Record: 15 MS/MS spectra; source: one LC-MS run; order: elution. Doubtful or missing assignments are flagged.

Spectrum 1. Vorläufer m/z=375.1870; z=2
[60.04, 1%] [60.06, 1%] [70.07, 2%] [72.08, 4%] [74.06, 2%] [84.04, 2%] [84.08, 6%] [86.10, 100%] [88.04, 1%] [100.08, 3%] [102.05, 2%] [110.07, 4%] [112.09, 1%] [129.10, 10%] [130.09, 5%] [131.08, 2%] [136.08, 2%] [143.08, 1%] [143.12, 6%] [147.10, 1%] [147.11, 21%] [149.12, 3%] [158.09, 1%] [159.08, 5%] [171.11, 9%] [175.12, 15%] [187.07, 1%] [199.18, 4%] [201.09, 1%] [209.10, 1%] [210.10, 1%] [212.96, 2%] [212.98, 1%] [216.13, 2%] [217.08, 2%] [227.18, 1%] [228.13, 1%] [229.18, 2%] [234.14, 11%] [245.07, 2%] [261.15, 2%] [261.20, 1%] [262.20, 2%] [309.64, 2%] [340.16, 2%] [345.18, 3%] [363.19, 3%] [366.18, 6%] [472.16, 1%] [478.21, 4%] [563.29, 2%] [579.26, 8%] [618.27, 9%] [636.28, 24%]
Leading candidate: LGTDESK, probability 0.99
Mods: none; Monoisotopic mass: 748.3603 Da; Share of listed intensity explained: 79%; Bonds covered: 6 of 6; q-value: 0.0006; From protein: Annexin A11 (ANXA11, P27214)
Annotation: 60.04 imm(S); 74.06 imm(T); 84.04 imm(E-H2O); 84.08 imm(K-NH3); 86.10 imm(L/I); 88.04 imm(D); 102.05 imm(E); 129.10 y1-H2O; 130.09 y1-NH3; 131.08 int(GT-CO); 143.12 a2; 147.11 y1; 159.08 int(GT); 171.11 b2; 216.13 y2-H2O; 217.08 int(TD); 234.14 y2; 245.07 int(DE); 309.64 y6-H2O++; 345.18 y3-H2O; 363.19 y3; 366.18 precursor-H2O++; 478.21 y4; 579.26 y5; 618.27 y6-H2O; 636.28 y6

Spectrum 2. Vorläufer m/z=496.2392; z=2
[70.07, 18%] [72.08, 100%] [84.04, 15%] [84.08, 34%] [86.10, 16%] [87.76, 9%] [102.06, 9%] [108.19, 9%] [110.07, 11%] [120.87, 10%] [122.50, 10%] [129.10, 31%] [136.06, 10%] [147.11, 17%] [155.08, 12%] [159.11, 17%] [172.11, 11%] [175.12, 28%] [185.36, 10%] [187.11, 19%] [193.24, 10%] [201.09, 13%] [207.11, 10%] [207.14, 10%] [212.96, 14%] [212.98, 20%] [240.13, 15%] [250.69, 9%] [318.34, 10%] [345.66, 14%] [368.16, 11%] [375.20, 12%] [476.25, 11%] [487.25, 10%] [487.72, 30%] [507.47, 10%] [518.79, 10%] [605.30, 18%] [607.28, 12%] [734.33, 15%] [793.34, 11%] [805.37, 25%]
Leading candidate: VSAEETAER, probability 0.99
Mods: none; Monoisotopic mass: 990.4618 Da; Share of listed intensity explained: 43%; Bonds covered: 6 of 8; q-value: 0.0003; From protein: E3 ubiquitin-protein ligase RNF213 (LOC509283, A0A3Q1LV49)
Annotation: 72.08 imm(V); 84.04 imm(E-H2O); 102.06 imm(E); 159.11 a2; 175.12 y1; 187.11 b2; 201.09 int(AE); 240.13 b3-H2O; 375.20 y3; 476.25 y4; 605.30 y5; 734.33 y6; 805.37 y7

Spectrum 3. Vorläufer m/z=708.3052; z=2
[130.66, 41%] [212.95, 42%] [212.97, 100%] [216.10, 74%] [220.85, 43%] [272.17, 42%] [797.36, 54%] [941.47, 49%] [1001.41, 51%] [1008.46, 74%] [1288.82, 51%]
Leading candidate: GASQAGM[Oxidation]TGYGM[Oxidation]PR, probability 0.90
Mods: oxidation on M7 and oxidation on M12; Monoisotopic mass: 1414.5969 Da; Share of listed intensity explained: 48%; Bonds covered: 4 of 13; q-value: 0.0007
Annotation: 216.10 b3; 272.17 y2; 797.36 y7; 1001.41 y9; 1008.46 y10-CH4SO

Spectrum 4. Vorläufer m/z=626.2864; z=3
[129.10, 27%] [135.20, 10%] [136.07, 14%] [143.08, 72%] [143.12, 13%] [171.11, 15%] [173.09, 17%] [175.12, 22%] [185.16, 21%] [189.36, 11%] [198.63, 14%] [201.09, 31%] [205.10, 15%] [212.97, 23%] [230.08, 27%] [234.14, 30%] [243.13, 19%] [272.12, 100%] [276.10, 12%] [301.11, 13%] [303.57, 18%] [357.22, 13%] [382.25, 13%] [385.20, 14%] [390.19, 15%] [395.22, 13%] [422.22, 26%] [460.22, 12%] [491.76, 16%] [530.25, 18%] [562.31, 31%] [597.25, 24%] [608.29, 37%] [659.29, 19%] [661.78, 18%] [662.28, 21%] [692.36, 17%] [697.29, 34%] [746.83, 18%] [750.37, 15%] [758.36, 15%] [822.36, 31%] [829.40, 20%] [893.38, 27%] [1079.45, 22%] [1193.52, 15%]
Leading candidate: AAELVAENGEAYEAHM[Oxidation]R, probability 0.99
Mods: oxidation on M16; Monoisotopic mass: 1875.8421 Da; Share of listed intensity explained: 57%; Bonds covered: 12 of 16; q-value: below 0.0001; From protein: Selenocysteine lyase (SCLY, A2VDS1)
Annotation: 136.07 imm(Y); 143.08 b2; 143.12 int(VA-CO); 171.11 int(VA); 173.09 int(AE-CO); 175.12 y1; 201.09 int(AE); 243.13 int(EL); 272.12 b3; 301.11 int(ENG); 385.20 b4; 395.22 y3-CH4SO; 530.25 y4; 597.25 y10++; 659.29 y5; 661.78 y11++; 662.28 y11++ 13C; 697.29 y12++; 746.83 y13++; 758.36 y6-CH4SO; 822.36 y6; 893.38 y7; 1079.45 y9

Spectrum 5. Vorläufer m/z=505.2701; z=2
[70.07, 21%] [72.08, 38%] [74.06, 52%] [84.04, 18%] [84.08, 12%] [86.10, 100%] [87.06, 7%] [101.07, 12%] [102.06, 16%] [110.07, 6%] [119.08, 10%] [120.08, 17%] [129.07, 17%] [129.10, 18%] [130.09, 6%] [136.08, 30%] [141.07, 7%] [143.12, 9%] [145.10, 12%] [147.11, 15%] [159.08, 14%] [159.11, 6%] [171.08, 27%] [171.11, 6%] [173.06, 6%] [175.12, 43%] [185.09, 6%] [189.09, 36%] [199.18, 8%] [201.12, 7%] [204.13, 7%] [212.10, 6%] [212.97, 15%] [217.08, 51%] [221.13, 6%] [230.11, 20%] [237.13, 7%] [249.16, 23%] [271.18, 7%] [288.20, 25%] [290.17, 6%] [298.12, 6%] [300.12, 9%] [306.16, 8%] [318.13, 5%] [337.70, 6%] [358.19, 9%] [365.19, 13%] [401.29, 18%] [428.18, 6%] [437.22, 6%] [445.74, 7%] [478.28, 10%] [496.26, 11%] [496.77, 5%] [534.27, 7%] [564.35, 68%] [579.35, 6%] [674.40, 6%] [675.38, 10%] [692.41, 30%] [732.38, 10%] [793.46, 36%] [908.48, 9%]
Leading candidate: TDTQYLLR, probability 0.99
Mods: none; Monoisotopic mass: 1008.5240 Da; Share of listed intensity explained: 58%; Bonds covered: 7 of 7; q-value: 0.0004
Annotation: 74.06 a1; 84.04 imm(Q-NH3); 86.10 imm(L/I); 101.07 imm(Q); 136.08 imm(Y); 175.12 y1; 189.09 a2; 212.10 int(TQ-H2O); 217.08 b2; 230.11 int(TQ); 271.18 y2-NH3; 288.20 y2; 300.12 b3-H2O; 318.13 b3; 401.29 y3; 428.18 b4-H2O; 445.74 y7-H2O++; 496.26 precursor-H2O++; 564.35 y4; 675.38 y5-NH3; 692.41 y5; 793.46 y6; 908.48 y7

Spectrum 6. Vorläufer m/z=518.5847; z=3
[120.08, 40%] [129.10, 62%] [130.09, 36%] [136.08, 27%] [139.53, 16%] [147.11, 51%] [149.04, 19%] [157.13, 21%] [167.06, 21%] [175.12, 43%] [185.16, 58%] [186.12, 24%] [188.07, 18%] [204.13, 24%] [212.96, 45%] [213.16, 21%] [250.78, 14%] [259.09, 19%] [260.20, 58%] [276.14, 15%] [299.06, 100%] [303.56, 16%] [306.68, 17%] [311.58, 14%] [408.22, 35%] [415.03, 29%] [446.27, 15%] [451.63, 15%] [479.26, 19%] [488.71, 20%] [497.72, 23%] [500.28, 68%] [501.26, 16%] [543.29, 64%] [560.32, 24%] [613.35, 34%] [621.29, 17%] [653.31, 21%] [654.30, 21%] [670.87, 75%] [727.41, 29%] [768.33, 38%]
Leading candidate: KVFANPEDC[Propionamide]AGFGK, probability 0.99
Mods: propionamide on C9; Monoisotopic mass: 1552.7344 Da; Share of listed intensity explained: 37%; Bonds covered: 8 of 13; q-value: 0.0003; From protein: Microsomal glutathione S-transferase 1 (MGST1, Q64L89)
Annotation: 120.08 imm(F); 129.10 y1-H2O; 130.09 y1-NH3; 147.11 y1; 186.12 y2-H2O; 204.13 y2; 408.22 y4; 446.27 b4; 479.26 y5; 488.71 y9-H2O++; 497.72 y9++; 543.29 b5-NH3; 560.32 b5; 653.31 y6; 768.33 y7

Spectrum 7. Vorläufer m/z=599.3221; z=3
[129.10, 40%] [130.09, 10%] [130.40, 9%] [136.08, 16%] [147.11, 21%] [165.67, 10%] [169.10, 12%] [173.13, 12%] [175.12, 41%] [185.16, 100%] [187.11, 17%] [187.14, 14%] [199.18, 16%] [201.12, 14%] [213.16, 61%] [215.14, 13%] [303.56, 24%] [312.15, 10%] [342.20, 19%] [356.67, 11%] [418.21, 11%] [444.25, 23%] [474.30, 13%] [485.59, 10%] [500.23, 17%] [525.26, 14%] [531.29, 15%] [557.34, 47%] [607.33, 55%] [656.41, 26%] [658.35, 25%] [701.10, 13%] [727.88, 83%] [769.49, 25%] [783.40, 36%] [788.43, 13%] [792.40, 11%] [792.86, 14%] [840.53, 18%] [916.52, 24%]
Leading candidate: LVEPGSPAEKSGLLAGDR, probability 0.90
Mods: none; Monoisotopic mass: 1794.9476 Da; Share of listed intensity explained: 51%; Bonds covered: 8 of 17; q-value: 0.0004; From protein: Na(+)/H(+) exchange regulatory cofactor NHE-RF1 (NHERF1, Q3SZK8)
Annotation: 169.10 int(PA); 175.12 y1; 185.16 a2; 213.16 b2; 342.20 b3; 418.21 y4; 485.59 y15+++; 531.29 y5; 607.33 y12++; 727.88 y15++; 783.40 y16-H2O++; 788.43 y8; 792.40 y16++; 916.52 y9
Looks chimeric with: ETQALVLAPTR/2 at m/z 599.84, with 444.25 y4; 557.34 y5; 656.41 y6; 769.49 y7; 840.53 y8

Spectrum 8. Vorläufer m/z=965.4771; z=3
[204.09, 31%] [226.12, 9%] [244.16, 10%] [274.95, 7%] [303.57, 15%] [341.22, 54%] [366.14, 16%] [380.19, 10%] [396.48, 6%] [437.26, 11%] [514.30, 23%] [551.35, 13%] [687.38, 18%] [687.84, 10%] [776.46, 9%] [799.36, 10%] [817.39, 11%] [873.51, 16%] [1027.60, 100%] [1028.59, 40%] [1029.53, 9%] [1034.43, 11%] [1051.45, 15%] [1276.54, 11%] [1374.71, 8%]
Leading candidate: GPQSNYGSPYPGAATFGSQPGPPQPLPPK, probability 0.90
Mods: none; Monoisotopic mass: 2893.4035 Da; Share of listed intensity explained: 62%; Bonds covered: 8 of 28; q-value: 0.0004; From protein: SEC24 homolog C, COPII coat complex component (SEC24C, E1BIU0)
Annotation: 226.12 int(PQ); 244.16 y2; 341.22 y3; 380.19 int(QPGP); 437.26 y8++; 514.30 y10++; 551.35 y5; 776.46 y7; 873.51 y8; 1027.60 y10; 1034.43 b10-NH3; 1051.45 b10; 1276.54 b13

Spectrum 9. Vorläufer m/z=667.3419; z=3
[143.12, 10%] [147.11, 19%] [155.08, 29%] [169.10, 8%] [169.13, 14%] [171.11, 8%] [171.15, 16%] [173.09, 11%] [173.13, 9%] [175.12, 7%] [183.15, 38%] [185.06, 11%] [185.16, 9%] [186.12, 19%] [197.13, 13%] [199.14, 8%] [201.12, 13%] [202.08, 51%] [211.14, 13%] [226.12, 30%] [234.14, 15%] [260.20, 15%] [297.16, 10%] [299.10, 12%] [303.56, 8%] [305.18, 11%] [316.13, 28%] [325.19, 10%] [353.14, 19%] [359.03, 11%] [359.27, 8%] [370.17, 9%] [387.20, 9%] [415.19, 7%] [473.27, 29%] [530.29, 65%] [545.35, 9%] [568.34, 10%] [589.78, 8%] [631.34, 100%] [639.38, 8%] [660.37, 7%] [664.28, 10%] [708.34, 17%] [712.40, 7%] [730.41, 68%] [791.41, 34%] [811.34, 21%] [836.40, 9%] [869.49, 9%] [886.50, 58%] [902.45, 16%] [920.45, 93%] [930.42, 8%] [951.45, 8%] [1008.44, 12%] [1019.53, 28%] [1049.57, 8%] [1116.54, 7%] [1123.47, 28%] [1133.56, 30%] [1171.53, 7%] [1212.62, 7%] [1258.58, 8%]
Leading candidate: ATAPVSFNYYGVVTGPAASK, probability 0.99
Mods: none; Monoisotopic mass: 1999.0051 Da; Share of listed intensity explained: 40%; Bonds covered: 12 of 19; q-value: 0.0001
Annotation: 147.11 y1; 155.08 b2-H2O; 173.09 b2; 226.12 b3-H2O; 234.14 y2; 297.16 int(GPAA); 305.18 y3; 473.27 y5; 530.29 y6; 631.34 y7; 708.34 int(PVSFNY); 712.40 y8-H2O; 730.41 y8; 886.50 y10; 951.45 b9; 1049.57 y11; 1171.53 b11; 1212.62 y12

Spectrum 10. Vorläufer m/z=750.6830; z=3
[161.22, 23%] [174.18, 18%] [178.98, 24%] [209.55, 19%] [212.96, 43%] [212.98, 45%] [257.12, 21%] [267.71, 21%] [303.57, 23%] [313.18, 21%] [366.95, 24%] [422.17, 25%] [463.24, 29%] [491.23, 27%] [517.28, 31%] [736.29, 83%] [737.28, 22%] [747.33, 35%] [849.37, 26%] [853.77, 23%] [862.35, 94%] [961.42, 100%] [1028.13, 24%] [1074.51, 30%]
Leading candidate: [Gln->pyro-Glu]-QFYDQALQQAIVDDDANNAK, probability 0.90
Mods: cyclisation to pyroglutamate on the N-terminus; Monoisotopic mass: 2249.0237 Da; Share of listed intensity explained: 54%; Bonds covered: 8 of 19; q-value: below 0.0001; From protein: CD81 antigen (CD81, Q3ZCD0)
Annotation: 257.12 int(QQ); 422.17 b3; 517.28 y5; 736.29 b6; 747.33 y7; 849.37 b7; 862.35 y8; 961.42 y9; 1074.51 y10

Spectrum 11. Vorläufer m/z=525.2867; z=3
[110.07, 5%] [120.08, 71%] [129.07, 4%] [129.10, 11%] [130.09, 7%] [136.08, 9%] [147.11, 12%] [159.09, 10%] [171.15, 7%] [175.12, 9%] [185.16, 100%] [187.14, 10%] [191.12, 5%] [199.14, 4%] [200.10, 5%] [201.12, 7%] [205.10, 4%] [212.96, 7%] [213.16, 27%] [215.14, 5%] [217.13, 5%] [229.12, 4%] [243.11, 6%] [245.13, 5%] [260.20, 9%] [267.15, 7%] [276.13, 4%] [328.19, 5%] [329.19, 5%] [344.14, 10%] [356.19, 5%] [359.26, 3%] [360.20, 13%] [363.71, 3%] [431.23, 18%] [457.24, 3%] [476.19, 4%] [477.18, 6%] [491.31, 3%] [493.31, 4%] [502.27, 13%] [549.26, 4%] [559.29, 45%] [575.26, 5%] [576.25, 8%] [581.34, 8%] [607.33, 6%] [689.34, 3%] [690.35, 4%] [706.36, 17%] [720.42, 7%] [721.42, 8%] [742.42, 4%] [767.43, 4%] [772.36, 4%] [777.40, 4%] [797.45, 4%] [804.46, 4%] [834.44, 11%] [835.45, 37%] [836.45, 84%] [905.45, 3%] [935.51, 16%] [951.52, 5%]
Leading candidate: EALNKVAAAERM[Oxidation]VR, probability 0.55
Annotation: 175.12 y1; 328.19 b6++; 363.71 b7++; 689.34 y5-NH3; 706.36 y5; 777.40 y6; 797.45 b8

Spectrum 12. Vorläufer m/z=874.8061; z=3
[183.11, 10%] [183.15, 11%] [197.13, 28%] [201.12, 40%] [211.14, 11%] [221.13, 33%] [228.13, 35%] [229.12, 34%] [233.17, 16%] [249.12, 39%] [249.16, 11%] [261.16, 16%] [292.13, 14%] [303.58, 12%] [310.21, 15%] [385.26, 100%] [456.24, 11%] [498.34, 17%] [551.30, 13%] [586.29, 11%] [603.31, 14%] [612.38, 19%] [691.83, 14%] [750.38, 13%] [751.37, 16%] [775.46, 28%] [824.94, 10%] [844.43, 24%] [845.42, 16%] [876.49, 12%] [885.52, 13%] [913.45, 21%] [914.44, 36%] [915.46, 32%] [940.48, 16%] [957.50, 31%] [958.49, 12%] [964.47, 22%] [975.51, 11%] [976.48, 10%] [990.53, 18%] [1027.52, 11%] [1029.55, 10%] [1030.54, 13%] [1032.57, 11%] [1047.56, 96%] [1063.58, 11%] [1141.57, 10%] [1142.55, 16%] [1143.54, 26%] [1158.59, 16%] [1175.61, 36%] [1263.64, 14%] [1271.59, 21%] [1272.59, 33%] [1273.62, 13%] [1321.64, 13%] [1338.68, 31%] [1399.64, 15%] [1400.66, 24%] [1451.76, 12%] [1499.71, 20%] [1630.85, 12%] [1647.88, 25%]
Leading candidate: DLLNFTGTIPVIYQGNTYNIPIR, probability 0.99
Mods: none; Monoisotopic mass: 2621.3853 Da; Share of listed intensity explained: 58%; Bonds covered: 13 of 22; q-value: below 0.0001; From protein: UEV and lactate/malate dehyrogenase domains (UEVLD, A0A3Q1MK61)
Annotation: 183.15 int(IP-CO); 197.13 int(PV); 201.12 a2; 211.14 int(IP); 221.13 int(FT-CO); 228.13 int(LN); 229.12 b2; 249.12 int(FT); 292.13 int(YQ); 310.21 int(IPV); 385.26 y3; 456.24 b4; 498.34 y4; 586.29 b5-NH3; 603.31 b5; 612.38 y5; 876.49 y7; 957.50 b9-H2O; 958.49 b9-NH3; 975.51 b9; 990.53 y8; 1029.55 y9-H2O; 1030.54 y9-NH3; 1047.56 y9; 1158.59 y10-NH3; 1175.61 y10; 1321.64 y11-NH3; 1338.68 y11; 1451.76 y12; 1630.85 y14-NH3; 1647.88 y14

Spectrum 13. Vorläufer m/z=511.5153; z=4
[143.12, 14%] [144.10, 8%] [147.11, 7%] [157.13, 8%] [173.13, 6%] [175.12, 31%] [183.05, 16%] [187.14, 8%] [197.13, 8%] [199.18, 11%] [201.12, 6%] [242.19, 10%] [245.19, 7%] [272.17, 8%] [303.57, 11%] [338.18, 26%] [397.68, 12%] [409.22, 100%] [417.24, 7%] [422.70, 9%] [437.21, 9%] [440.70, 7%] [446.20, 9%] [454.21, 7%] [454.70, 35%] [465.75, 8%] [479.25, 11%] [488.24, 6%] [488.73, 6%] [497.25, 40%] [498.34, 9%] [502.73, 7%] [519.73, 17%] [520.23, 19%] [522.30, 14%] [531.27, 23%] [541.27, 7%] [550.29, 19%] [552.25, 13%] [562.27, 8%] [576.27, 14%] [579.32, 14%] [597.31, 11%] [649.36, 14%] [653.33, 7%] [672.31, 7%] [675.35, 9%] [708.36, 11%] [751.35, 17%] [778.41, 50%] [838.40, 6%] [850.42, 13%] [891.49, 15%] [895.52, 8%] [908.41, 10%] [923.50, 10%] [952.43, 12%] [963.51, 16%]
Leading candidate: KLSSDYGVLKEDEGIAYR, probability 0.99
Mods: none; Monoisotopic mass: 2042.0320 Da; Share of listed intensity explained: 37%; Bonds covered: 13 of 17; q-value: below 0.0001; From protein: Peroxiredoxin-2 (PRDX2, Q9BGI3)
Annotation: 175.12 y1; 242.19 b2; 338.18 y2; 409.22 y3; 522.30 y4; 531.27 b5; 579.32 y5; 597.31 y10++; 675.35 y12++; 708.36 y6; 751.35 b7; 850.42 b8; 952.43 y8; 963.51 b9

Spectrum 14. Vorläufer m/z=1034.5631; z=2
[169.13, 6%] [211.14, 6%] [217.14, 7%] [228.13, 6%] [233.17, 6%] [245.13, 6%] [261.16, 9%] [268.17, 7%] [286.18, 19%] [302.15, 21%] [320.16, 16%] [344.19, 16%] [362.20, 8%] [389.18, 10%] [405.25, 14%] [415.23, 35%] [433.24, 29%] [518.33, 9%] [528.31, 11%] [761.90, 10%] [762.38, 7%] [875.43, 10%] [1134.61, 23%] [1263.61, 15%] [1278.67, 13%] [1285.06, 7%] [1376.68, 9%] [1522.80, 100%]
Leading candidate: IFTALPFGSPIYQMLELK, probability 0.90
Mods: none; Monoisotopic mass: 2067.1115 Da; Share of listed intensity explained: 83%; Bonds covered: 6 of 17; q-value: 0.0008; From protein: Fucose-1-phosphate guanylyltransferase (FPGT, E1B9U5)
Annotation: 211.14 int(LP); 233.17 a2; 245.13 int(PF); 261.16 b2; 268.17 int(TAL-H2O); 286.18 int(TAL); 302.15 int(PFG); 320.16 int(FTA); 344.19 b3-H2O; 362.20 b3; 389.18 int(PFGS); 405.25 a4; 415.23 b4-H2O; 433.24 b4; 528.31 b5-H2O; 761.90 y13++; 1134.61 y9; 1278.67 y11; 1522.80 y13

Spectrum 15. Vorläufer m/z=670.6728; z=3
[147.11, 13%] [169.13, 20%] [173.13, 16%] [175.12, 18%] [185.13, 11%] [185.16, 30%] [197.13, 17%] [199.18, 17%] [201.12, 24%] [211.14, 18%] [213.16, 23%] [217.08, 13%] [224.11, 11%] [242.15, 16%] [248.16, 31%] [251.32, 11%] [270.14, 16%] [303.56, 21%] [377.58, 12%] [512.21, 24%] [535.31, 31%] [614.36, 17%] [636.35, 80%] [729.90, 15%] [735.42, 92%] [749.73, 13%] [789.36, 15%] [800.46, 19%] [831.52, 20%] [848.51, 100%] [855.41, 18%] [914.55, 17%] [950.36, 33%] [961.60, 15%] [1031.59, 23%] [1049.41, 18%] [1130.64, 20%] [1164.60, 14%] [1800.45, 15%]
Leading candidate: EMSC[Propionamide]IAEDVIIVTSSLTK, probability 0.90
Mods: propionamide on C4; Monoisotopic mass: 2009.0061 Da; Share of listed intensity explained: 55%; Bonds covered: 8 of 17; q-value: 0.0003
Annotation: 147.11 y1; 173.13 int(VT-CO); 185.13 int(IA); 185.16 int(VI-CO); 201.12 int(VT); 213.16 int(VI); 248.16 y2; 535.31 y5; 636.35 y6; 735.42 y7; 848.51 y8; 950.36 b8; 961.60 y9; 1049.41 b9

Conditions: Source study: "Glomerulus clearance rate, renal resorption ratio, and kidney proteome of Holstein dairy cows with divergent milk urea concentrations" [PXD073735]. Organism(s): Bos taurus. Conditions of this sample: strain: German Holstein; material: kidney cortex and medulla; medium: total mixed ration, 15% crude protein. Digestion of the proteins employed trypsin. The spectra were recorded on Q Exactive HF.